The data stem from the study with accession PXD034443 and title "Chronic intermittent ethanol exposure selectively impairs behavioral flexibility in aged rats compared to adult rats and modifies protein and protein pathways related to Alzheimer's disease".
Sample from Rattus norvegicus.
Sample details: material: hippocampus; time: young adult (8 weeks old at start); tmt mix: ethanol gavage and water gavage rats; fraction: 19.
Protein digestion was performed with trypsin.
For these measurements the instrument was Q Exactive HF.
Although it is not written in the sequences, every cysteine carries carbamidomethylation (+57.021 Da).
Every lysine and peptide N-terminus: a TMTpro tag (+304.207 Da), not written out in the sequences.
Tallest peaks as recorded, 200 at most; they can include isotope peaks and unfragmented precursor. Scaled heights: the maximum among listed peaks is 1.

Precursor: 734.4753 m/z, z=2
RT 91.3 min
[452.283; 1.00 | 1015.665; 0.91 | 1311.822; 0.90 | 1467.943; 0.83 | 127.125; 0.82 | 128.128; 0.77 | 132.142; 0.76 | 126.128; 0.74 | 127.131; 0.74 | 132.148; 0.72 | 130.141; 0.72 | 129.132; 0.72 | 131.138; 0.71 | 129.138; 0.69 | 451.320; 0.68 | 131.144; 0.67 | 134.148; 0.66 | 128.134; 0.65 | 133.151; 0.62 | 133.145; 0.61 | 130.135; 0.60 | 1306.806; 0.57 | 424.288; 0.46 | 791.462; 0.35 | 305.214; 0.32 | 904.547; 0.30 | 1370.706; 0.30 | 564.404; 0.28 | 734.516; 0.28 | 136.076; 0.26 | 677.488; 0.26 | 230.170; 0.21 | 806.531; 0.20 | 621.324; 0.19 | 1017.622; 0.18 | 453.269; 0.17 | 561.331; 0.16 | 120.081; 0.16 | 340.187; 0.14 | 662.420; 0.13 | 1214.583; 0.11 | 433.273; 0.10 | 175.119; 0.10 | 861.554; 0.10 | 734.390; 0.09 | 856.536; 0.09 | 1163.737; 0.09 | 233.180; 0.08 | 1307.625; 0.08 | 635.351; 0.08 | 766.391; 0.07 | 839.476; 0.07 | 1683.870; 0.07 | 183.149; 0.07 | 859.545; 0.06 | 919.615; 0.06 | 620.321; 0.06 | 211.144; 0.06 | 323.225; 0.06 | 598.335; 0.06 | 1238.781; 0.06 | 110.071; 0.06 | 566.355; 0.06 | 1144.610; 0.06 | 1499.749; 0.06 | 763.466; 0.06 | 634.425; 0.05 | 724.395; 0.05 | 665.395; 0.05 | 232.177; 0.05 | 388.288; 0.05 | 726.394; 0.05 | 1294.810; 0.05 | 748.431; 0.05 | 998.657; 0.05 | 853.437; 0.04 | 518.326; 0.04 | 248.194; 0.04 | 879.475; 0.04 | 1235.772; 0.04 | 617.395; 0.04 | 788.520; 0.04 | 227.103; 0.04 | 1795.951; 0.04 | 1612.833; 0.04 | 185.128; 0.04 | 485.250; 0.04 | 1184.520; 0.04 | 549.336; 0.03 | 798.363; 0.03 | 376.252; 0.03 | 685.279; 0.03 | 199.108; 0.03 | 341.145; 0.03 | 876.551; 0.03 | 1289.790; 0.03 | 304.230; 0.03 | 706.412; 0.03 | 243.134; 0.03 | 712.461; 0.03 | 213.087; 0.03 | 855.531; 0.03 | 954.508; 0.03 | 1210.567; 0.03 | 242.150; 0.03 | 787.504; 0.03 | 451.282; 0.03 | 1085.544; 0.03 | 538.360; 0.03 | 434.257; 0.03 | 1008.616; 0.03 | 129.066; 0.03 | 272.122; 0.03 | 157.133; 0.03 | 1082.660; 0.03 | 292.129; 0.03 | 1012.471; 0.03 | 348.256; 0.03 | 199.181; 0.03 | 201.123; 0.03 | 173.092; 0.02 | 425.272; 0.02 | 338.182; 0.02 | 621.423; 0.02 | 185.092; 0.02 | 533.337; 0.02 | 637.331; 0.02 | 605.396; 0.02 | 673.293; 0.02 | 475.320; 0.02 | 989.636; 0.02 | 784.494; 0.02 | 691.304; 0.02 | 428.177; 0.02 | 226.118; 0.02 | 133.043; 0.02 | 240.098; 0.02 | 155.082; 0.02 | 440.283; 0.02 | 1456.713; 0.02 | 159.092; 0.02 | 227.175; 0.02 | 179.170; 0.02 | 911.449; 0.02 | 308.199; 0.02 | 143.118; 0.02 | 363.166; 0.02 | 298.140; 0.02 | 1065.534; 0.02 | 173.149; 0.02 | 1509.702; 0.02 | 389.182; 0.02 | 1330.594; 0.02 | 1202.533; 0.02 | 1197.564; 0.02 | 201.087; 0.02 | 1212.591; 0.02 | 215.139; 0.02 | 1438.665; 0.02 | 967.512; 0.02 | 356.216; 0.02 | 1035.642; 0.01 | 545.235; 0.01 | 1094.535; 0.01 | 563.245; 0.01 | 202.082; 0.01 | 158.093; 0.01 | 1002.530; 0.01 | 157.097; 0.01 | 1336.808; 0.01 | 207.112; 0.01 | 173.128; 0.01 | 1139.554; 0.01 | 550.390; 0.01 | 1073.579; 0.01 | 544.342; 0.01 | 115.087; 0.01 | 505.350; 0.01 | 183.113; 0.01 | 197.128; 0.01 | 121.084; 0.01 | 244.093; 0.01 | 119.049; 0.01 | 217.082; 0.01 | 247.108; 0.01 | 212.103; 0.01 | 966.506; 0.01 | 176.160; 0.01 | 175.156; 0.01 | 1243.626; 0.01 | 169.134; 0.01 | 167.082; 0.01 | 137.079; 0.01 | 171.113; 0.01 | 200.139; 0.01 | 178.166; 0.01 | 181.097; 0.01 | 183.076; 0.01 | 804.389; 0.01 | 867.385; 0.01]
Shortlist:
* FPLELIK (more likely than not, 70%)
* FPLEIIK (less likely, 15%)
* FPLELLK (less likely, 15%)
I/L variants: identical fragment masses.
Assignments, taking the likeliest candidate:
451.320  y1
564.404  y2
677.488  y3
806.531  y4
919.615  y5
452.283  b1
549.336  b2
662.420  b3
791.462  b4
904.547  b5
1017.622  b6
788.520  y4-18
998.657  y6-18
424.288  a1
634.425  a3
763.466  a4
876.551  a5
989.636  a6
1467.943  precursor
340.187  int. PLE
356.216  int. LEL
453.269  int. PLEL
566.355  int. PLELI
120.081  imm(F)
305.214  whole tag
126.128  reporter ion
127.125  reporter ion
127.131  reporter ion
128.128  reporter ion
128.134  reporter ion
129.132  reporter ion
129.138  reporter ion
130.135  reporter ion
130.141  reporter ion
131.138  reporter ion
131.144  reporter ion
132.142  reporter ion
132.148  reporter ion
133.145  reporter ion
133.151  reporter ion
134.148  reporter ion
121.084  imm(F)+i